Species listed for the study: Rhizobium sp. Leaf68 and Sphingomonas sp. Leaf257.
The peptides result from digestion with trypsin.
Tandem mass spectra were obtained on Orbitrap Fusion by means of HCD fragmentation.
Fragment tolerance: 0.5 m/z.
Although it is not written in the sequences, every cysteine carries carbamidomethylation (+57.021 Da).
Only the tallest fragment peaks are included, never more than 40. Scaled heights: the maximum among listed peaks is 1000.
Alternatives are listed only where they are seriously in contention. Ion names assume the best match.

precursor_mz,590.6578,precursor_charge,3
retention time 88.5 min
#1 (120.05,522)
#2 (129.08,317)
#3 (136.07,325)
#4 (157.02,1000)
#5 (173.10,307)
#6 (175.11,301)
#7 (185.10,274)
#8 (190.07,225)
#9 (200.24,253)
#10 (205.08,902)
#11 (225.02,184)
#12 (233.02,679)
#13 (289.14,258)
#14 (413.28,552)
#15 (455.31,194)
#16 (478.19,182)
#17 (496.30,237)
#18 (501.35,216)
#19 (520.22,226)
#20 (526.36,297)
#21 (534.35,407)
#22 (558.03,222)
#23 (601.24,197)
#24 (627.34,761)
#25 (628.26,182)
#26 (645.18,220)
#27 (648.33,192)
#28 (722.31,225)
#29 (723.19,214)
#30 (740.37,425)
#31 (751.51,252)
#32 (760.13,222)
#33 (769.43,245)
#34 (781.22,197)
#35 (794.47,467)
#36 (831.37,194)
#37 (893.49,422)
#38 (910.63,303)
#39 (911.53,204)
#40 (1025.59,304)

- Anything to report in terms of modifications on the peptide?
  The answer is no.

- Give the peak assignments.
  {"175.11": "y1 +R", "413.28": "y3 +TH", "526.36": "y4 +I", "627.34": "y5 +T", "740.37": "y6 +I", "910.63": "y8 +GL", "1025.59": "y9 +D", "769.43": "y14++", "233.02": "b2 +TM", "722.31": "y6-H2O", "205.08": "a2", "157.02": "y1-H2O or y2++", "628.26": "y5 13C", "911.53": "y8 13C"}

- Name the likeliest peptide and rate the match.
  TMIATNIDGLITITHR
Posterior probability: 0.99

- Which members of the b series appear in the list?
  b2.